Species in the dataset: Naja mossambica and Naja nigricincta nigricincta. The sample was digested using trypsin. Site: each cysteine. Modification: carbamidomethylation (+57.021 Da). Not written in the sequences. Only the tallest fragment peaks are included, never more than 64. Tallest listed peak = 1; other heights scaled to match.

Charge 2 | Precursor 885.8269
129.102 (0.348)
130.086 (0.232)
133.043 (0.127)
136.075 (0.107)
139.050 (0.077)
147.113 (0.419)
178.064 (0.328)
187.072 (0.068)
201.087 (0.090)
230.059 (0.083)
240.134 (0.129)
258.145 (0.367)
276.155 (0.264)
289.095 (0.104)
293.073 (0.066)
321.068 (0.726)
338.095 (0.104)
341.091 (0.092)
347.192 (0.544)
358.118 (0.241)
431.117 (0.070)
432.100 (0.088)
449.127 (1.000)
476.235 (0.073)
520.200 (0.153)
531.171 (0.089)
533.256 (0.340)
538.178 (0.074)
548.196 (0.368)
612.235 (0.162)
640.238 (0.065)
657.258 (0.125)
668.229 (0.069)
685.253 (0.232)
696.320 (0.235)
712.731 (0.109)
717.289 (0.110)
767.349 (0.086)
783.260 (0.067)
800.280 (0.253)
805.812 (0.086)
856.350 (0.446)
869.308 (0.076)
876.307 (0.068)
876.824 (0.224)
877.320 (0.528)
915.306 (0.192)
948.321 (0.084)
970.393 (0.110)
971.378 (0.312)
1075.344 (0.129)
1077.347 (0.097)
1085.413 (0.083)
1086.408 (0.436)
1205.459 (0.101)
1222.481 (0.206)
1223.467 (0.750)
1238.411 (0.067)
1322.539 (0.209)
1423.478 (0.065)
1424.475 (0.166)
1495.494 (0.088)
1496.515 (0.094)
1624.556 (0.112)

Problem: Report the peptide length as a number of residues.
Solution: 14 residues in total.

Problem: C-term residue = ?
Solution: The residue is lysine (K).

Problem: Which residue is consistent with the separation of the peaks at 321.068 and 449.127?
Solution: Peak-to-peak difference 128.059; matches glutamine (Q), residue mass 128.059.

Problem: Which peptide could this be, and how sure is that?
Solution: CCQVHDN[+0.9840]CYGEAEK
Conf.: almost certain, 99%

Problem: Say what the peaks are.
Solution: 129.102 = y1-H2O; 130.086 = y1-NH3; 133.043 = a1; 136.075 = imm. Y; 147.113 = y1; 187.072 = int. GE; 201.087 = int. EA; 258.145 = y2-H2O; 276.155 = y2; 289.095 = int. CQ; 293.073 = a2; 321.068 = b2; 347.192 = y3; 431.117 = b3-H2O; 432.100 = b3-NH3; 449.127 = b3; 476.235 = y4; 520.200 = a4; 531.171 = b4-NH3; 533.256 = y5; 538.178 = b8²⁺; 548.196 = b4; 612.235 = y10²⁺; 657.258 = a5; 668.229 = b5-NH3; 685.253 = b5; 696.320 = y6; 712.731 = b11²⁺; 717.289 = y12-NH3²⁺; 783.260 = b6-NH3; 800.280 = b6; 805.812 = y13²⁺; 856.350 = y7; 876.824 = parent-H2O²⁺; 877.320 = parent-NH3²⁺; 915.306 = b7; 971.378 = y8; 1075.344 = b8; 1086.408 = y9; 1205.459 = y10-H2O; 1223.467 = y10; 1238.411 = b9; 1322.539 = y11; 1424.475 = b11; 1495.494 = b12; 1624.556 = b13

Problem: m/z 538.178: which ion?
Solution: What appears at m/z 538.178 is b8²⁺, namely the first 8 residues (CCQVHDNC), charge 2+.